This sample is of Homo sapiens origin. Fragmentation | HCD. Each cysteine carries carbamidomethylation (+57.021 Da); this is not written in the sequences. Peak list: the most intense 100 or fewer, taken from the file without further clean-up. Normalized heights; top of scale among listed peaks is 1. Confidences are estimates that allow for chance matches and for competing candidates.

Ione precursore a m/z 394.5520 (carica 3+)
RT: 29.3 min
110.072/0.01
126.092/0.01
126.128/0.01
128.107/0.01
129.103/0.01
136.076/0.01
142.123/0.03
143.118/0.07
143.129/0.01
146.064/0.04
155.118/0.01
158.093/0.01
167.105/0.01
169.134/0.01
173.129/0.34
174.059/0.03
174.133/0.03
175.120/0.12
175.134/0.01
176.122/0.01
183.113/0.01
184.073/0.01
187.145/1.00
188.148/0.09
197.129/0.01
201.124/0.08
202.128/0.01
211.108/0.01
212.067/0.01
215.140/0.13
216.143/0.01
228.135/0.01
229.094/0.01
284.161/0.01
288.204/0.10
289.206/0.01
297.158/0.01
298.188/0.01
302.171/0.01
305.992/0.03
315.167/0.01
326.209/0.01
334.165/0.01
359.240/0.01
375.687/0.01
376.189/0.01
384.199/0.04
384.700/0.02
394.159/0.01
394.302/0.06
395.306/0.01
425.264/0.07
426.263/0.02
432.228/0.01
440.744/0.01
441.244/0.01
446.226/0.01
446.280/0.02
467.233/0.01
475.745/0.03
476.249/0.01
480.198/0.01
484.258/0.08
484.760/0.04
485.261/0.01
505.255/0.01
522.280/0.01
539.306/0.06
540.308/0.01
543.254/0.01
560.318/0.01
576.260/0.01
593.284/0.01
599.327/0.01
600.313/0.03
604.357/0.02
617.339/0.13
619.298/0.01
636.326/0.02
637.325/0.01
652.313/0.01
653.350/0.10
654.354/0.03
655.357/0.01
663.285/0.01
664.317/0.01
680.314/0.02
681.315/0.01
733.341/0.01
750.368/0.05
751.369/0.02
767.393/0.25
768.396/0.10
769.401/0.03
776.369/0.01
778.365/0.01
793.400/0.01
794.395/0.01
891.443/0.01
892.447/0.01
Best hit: TLSLNNNHLR [0.99]
Modifications: none
Calculated monoisotopic mass: 1180.6313 Da
Explained intensity: 80%
Bond coverage: 8 of 9
Organism: Homo sapiens
Precursor neutral mass: 1180.634 Da
Peak annotations:
mz,ion
175.120,y1
288.204,y2
425.264,y3
539.306,y4
653.350,y5
767.393,y6
384.199,y6^2+
440.744,y7^2+
484.258,y8^2+
215.140,b2
302.171,b3
158.093,y1-NH3
522.280,y4-NH3
636.326,y5-NH3
750.368,y6-NH3
375.687,y6-NH3^2+
432.228,y7-NH3^2+
475.745,y8-NH3^2+
197.129,b2-H2O
284.161,b3-H2O
187.145,a2
173.129,internal-LS-CO
183.113,internal-LS-H2O
201.124,internal-LS
228.135,internal-LN
229.094,internal-NN
297.158,internal-SLN-H2O
315.167,internal-SLN
480.198,internal-NNNH
110.072,imm. H
174.133,internal-LS-CO isotope
175.134,internal-LS-CO 2nd isotope
176.122,y1 isotope
188.148,a2 isotope
202.128,internal-LS isotope
216.143,b2 isotope
289.206,y2 isotope
376.189,y6-NH3^2+ isotope
384.700,y6^2+ isotope
426.263,y3 isotope
441.244,y7^2+ isotope
476.249,y8-NH3^2+ isotope
484.760,y8^2+ isotope
485.261,y8^2+ 2nd isotope
540.308,y4 isotope
637.325,y5-NH3 isotope
654.354,y5 isotope
655.357,y5 2nd isotope
751.369,y6-NH3 isotope
768.396,y6 isotope
769.401,y6 2nd isotope